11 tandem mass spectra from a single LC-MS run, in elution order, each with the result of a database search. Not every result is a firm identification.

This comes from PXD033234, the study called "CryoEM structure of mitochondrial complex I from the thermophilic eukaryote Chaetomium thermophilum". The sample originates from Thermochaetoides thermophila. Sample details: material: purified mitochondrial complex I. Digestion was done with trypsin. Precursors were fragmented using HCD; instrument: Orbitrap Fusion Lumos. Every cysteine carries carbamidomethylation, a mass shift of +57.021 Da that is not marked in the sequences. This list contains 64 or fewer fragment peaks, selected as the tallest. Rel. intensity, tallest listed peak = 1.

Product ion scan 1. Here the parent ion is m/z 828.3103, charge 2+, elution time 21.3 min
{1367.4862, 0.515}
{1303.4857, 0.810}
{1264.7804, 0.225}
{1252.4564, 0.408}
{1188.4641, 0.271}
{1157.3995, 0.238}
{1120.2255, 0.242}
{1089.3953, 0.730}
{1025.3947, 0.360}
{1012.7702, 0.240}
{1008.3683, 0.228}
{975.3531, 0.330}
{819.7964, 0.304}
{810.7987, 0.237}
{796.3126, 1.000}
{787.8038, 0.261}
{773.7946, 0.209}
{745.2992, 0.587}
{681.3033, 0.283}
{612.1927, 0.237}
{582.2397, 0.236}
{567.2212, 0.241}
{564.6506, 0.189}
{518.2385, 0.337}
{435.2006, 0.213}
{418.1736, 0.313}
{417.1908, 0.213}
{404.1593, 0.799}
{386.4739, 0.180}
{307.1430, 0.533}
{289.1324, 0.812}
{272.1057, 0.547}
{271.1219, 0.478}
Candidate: CKDYNDDYM[Oxidation]QCK
Estimated confidence: confident
Peaks accounted for: 271.1219 = b2-H2O; 272.1057 = b2-NH3; 289.1324 = b2; 307.1430 = y2; 404.1593 = b3; 417.1908 = y3-H2O; 418.1736 = y3-NH3; 435.2006 = y3; 518.2385 = y4-CH4SO; 567.2212 = b4; 582.2397 = y4; 681.3033 = y5-CH4SO; 745.2992 = y5; 796.3126 = parent-CH4SO^2+; 819.7964 = parent-NH3^2+; 975.3531 = y7; 1025.3947 = y8-CH4SO; 1089.3953 = y8; 1188.4641 = y9-CH4SO; 1252.4564 = y9; 1303.4857 = y10-CH4SO; 1367.4862 = y10

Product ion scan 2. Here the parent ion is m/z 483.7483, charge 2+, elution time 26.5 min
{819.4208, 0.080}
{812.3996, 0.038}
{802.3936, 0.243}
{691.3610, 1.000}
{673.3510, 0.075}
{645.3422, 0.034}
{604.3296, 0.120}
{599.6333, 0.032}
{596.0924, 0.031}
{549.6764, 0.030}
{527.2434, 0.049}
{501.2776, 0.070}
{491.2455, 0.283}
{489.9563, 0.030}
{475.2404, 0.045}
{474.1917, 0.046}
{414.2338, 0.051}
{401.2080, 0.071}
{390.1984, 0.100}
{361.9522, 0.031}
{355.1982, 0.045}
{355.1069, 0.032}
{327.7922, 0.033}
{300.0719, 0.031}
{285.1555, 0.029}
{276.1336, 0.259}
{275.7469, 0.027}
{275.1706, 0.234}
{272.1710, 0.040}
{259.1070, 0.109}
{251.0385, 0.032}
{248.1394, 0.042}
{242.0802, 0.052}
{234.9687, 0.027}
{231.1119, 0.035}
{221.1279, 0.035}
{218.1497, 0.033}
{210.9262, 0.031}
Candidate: FQSITDGAK
Estimated confidence: confident
Peaks accounted for: 218.1497 = y2; 248.1394 = a2; 259.1070 = b2-NH3; 275.1706 = y3; 276.1336 = b2; 390.1984 = y4; 401.2080 = y8-H2O^2+; 491.2455 = y5; 604.3296 = y6; 673.3510 = y7-H2O; 691.3610 = y7; 802.3936 = y8-NH3; 819.4208 = y8

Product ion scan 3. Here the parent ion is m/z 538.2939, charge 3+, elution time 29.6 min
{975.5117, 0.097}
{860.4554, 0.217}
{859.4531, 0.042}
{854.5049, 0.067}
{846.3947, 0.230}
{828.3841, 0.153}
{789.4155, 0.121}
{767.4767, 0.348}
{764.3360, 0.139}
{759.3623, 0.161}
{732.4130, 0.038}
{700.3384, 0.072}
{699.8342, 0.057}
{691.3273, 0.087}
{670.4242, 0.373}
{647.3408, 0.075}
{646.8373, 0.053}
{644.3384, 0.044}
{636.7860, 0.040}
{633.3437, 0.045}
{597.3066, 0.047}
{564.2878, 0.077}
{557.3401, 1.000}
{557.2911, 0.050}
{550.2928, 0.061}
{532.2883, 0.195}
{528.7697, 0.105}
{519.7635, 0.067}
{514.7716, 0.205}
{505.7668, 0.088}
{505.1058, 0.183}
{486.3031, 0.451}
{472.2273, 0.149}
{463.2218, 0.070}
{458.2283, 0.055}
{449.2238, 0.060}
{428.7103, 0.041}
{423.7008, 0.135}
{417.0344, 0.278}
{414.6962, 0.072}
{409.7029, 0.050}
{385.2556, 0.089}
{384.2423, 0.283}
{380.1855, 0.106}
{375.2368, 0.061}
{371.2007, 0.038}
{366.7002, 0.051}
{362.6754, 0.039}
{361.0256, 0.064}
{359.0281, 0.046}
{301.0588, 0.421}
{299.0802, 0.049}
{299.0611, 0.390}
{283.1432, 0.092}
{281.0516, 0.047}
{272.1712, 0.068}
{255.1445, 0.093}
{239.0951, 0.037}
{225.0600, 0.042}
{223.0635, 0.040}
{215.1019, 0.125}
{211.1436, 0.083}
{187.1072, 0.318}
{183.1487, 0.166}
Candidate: ERTKEDSPLATLPR
Estimated confidence: confident
Peaks accounted for: 183.1487 = internal-PL-CO; 211.1436 = internal-PL; 255.1445 = y2-NH3; 272.1712 = y2; 375.2368 = y7-H2O^2+; 380.1855 = b6^2+; 384.2423 = y7^2+; 385.2556 = y3; 414.6962 = b7-H2O^2+; 423.7008 = b7^2+; 463.2218 = b8-H2O^2+; 472.2273 = b8^2+; 486.3031 = y4; 519.7635 = b9-H2O^2+; 528.7697 = b9^2+; 532.2883 = parent-H2O^3+; 557.3401 = y5; 564.2878 = b10^2+; 644.3384 = b5; 670.4242 = y6; 759.3623 = b6; 767.4767 = y7; 828.3841 = b7-H2O; 846.3947 = b7; 854.5049 = y8

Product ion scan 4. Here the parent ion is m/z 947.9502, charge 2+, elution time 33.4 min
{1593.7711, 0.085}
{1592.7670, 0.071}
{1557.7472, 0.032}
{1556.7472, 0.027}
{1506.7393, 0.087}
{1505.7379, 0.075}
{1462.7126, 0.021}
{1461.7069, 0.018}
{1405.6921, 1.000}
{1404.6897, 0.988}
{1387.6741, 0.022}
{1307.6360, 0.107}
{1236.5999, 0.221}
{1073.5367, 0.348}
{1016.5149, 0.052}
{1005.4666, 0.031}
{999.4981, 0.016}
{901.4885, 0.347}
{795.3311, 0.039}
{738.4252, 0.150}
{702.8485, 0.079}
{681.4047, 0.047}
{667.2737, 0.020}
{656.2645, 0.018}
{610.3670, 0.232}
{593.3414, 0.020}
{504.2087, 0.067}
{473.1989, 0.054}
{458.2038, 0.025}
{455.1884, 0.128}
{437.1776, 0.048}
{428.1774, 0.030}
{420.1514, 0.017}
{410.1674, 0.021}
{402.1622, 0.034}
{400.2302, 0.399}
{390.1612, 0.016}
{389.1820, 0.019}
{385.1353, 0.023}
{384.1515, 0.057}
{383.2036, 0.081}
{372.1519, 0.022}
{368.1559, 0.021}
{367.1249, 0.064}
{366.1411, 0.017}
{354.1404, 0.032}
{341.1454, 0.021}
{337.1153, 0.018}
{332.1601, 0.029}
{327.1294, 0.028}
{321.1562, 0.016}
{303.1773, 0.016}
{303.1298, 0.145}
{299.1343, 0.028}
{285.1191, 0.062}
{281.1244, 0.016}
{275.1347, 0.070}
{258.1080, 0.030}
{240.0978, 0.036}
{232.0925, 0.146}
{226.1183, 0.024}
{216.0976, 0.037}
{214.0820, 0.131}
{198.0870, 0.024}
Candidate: SSGASTPAYGDYGAPIPQR
Estimated confidence: confident
Peaks accounted for: 198.0870 = internal-SGA-H2O; 214.0820 = b3-H2O; 216.0976 = internal-SGA; 226.1183 = internal-PQ; 232.0925 = b3; 275.1347 = a4; 285.1191 = b4-H2O; 303.1298 = b4; 303.1773 = y2; 332.1601 = internal-PAY; 372.1519 = b5-H2O; 383.2036 = y3-NH3; 389.1820 = internal-PAYG; 390.1612 = b5; 400.2302 = y3; 473.1989 = b6-H2O; 504.2087 = internal-PAYGD; 593.3414 = y5-NH3; 610.3670 = y5; 667.2737 = internal-PAYGDY; 681.4047 = y6; 702.8485 = y13^2+; 738.4252 = y7; 901.4885 = y8; 999.4981 = y9-NH3; 1016.5149 = y9; 1073.5367 = y10; 1236.5999 = y11; 1307.6360 = y12; 1387.6741 = y13-NH3; 1404.6897 = y13; 1405.6921 = y13 13C; 1505.7379 = y14; 1506.7393 = y14 13C; 1592.7670 = y15; 1593.7711 = y15 13C

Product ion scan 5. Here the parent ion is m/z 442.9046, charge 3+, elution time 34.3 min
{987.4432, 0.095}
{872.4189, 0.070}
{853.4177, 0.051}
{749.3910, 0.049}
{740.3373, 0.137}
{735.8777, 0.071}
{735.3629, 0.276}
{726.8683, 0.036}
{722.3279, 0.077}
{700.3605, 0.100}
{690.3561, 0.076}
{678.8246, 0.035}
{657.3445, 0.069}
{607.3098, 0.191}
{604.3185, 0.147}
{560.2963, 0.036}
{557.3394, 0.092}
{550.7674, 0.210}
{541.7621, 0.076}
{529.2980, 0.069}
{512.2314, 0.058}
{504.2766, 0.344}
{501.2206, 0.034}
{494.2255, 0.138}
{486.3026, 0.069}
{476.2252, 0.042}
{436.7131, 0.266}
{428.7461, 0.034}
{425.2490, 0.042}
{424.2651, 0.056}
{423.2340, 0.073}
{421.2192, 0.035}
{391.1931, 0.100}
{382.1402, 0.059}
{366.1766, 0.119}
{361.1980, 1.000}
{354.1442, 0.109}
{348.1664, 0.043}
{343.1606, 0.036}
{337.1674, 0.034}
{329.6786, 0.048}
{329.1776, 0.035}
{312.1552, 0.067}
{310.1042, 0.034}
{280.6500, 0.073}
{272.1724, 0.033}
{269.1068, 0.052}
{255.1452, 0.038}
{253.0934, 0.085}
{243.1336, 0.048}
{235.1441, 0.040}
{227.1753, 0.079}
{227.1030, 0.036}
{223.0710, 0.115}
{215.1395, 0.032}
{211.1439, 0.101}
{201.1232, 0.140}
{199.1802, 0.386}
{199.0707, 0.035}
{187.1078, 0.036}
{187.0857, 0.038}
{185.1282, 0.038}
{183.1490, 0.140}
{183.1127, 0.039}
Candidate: IILDHMKDWR
Estimated confidence: confident
Peaks accounted for: 199.1802 = a2; 227.1753 = b2; 253.0934 = internal-DH; 269.1068 = internal-HM; 361.1980 = y2; 366.1766 = internal-LDH; 436.7131 = y6^2+; 476.2252 = y3; 494.2255 = y7^2+; 512.2314 = internal-DHMK; 541.7621 = y8-H2O^2+; 550.7674 = y8^2+; 604.3185 = y4; 607.3098 = y9^2+; 735.3629 = y5; 872.4189 = y6; 987.4432 = y7

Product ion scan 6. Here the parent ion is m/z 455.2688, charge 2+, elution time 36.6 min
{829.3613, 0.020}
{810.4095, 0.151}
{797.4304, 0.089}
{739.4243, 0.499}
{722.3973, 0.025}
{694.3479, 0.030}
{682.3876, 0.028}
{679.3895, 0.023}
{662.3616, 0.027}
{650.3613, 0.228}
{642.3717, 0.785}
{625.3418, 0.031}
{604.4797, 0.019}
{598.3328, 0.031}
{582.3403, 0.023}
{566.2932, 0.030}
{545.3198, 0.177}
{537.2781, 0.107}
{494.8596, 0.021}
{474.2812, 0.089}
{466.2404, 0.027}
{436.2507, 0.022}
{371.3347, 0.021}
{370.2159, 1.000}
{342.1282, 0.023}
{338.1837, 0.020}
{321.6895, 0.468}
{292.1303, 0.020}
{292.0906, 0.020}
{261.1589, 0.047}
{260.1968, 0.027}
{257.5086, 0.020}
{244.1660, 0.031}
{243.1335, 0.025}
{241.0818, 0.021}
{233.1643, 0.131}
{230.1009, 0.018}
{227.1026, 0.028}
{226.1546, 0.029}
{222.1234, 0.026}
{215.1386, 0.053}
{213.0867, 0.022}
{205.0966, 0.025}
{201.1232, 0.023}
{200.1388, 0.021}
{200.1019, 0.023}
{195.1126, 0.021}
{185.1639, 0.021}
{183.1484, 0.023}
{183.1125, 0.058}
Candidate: AVPPAWLR
Estimated confidence: confident
Peaks accounted for: 195.1126 = internal-PP; 321.6895 = y5^2+; 370.2159 = y6^2+; 436.2507 = b5; 474.2812 = y3; 545.3198 = y4; 625.3418 = y5-NH3; 642.3717 = y5; 722.3973 = y6-NH3; 739.4243 = y6

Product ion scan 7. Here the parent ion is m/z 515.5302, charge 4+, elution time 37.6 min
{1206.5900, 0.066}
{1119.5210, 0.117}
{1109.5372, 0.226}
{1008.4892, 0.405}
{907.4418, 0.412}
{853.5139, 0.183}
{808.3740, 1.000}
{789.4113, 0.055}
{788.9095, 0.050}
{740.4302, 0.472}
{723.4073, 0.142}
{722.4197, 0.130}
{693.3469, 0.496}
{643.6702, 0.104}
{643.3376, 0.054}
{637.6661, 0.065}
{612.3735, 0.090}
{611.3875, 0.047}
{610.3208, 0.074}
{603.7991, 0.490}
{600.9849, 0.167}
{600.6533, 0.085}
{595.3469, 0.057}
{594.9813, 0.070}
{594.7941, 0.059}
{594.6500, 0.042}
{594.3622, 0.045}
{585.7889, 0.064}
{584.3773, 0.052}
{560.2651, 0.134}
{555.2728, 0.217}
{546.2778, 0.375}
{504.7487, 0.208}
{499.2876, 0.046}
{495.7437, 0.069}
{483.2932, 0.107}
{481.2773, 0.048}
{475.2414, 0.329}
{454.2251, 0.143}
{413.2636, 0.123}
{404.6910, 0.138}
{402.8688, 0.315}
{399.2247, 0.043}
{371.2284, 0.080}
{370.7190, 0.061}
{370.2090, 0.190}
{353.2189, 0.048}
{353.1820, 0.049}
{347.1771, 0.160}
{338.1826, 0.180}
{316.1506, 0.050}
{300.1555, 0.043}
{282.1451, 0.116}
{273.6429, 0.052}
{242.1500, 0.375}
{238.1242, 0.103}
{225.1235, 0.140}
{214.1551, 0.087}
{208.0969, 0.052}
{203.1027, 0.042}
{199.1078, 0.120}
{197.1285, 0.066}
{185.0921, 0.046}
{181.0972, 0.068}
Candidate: LQQLKELPTTVDFAHYR
Estimated confidence: confident
Peaks accounted for: 181.0972 = internal-PT-H2O; 185.0921 = internal-TT-H2O; 199.1078 = internal-PT; 203.1027 = internal-TT; 214.1551 = a2; 225.1235 = b2-NH3; 238.1242 = y3^2+; 242.1500 = b2; 273.6429 = y4^2+; 282.1451 = internal-PTT-H2O; 300.1555 = internal-PTT; 316.1506 = internal-TVD; 338.1826 = y2; 347.1771 = y5^2+; 353.1820 = b3-NH3; 353.2189 = internal-LKE-H2O; 370.2090 = b3; 370.7190 = b6^2+; 371.2284 = internal-LKE; 399.2247 = internal-PTTV; 402.8688 = y10^3+; 404.6910 = y6^2+; 454.2251 = y7^2+; 475.2414 = y3; 483.2932 = b4; 495.7437 = y8-H2O^2+; 499.2876 = internal-QLKE; 504.7487 = y8^2+; 546.2778 = y4; 555.2728 = y9^2+; 594.3622 = b5-NH3; 594.7941 = y10-H2O^2+; 603.7991 = y10^2+; 611.3875 = b5; 693.3469 = y5; 722.4197 = b6-H2O; 723.4073 = b6-NH3; 740.4302 = b6; 788.9095 = y13^2+; 789.4113 = y13^2+ 13C; 808.3740 = y6; 853.5139 = b7; 907.4418 = y7; 1008.4892 = y8; 1109.5372 = y9; 1206.5900 = y10

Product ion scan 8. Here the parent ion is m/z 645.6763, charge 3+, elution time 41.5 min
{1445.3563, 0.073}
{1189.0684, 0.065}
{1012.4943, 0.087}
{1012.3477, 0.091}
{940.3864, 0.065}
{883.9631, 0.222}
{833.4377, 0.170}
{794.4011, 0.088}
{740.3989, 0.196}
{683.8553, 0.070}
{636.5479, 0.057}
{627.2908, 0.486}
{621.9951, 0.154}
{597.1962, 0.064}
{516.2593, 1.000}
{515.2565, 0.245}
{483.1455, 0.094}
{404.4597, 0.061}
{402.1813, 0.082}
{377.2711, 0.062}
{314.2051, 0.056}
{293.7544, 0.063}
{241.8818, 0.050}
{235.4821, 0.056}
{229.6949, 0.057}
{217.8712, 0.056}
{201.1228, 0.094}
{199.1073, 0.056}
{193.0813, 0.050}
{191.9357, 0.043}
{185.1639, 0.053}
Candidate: APTWLERPVGVSFGYAGK
Estimated confidence: possible
Peaks accounted for: 621.9951 = y17^3+; 683.8553 = y13^2+; 740.3989 = y14^2+; 833.4377 = y15^2+; 883.9631 = y16^2+

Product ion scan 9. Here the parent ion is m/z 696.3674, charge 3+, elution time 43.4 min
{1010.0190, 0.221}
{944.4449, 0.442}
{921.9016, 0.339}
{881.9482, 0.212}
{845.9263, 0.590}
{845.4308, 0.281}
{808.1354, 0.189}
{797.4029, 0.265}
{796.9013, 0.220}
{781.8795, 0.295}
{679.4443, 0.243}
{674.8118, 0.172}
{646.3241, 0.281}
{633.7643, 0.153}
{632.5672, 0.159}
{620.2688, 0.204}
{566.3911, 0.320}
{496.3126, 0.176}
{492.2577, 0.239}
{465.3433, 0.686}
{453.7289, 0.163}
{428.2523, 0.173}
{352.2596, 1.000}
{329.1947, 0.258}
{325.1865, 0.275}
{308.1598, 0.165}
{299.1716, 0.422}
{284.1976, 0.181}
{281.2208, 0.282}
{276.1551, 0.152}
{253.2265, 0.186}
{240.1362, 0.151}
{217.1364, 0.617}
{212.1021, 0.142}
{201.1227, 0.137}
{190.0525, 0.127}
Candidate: GIQLLGDVPLHPNIGEDGSR
Estimated confidence: probable
Peaks accounted for: 299.1716 = b3; 620.2688 = y6; 646.3241 = y12^2+; 781.8795 = y15^2+; 944.4449 = y9

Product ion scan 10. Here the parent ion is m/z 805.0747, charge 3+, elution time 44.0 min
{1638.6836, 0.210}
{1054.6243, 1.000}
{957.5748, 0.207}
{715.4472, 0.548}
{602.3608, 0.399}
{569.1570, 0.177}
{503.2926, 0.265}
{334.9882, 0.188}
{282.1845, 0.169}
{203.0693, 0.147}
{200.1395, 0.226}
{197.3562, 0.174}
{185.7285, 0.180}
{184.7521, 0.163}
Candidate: LTESAAGEEEVNEPEILVQSIR
Estimated confidence: possible
Peaks accounted for: 503.2926 = y4; 602.3608 = y5; 715.4472 = y6; 957.5748 = y8; 1054.6243 = y9

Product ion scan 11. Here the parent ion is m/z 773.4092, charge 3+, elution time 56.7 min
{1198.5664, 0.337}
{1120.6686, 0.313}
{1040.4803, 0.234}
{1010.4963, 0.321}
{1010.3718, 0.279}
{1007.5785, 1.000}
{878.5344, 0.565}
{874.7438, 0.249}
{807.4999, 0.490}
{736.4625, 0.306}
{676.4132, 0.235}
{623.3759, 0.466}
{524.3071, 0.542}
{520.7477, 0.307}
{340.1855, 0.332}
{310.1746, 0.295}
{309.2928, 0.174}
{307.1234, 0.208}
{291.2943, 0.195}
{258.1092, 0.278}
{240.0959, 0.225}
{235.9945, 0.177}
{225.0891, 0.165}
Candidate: SAPIETADGVQEIEAALVTLYK
Estimated confidence: probable
Peaks accounted for: 240.0959 = internal-QE-H2O; 258.1092 = internal-QE; 310.1746 = y2; 340.1855 = internal-PIE; 524.3071 = y4; 623.3759 = y5; 736.4625 = y6; 807.4999 = y7; 878.5344 = y8; 1007.5785 = y9; 1120.6686 = y10; 1198.5664 = b12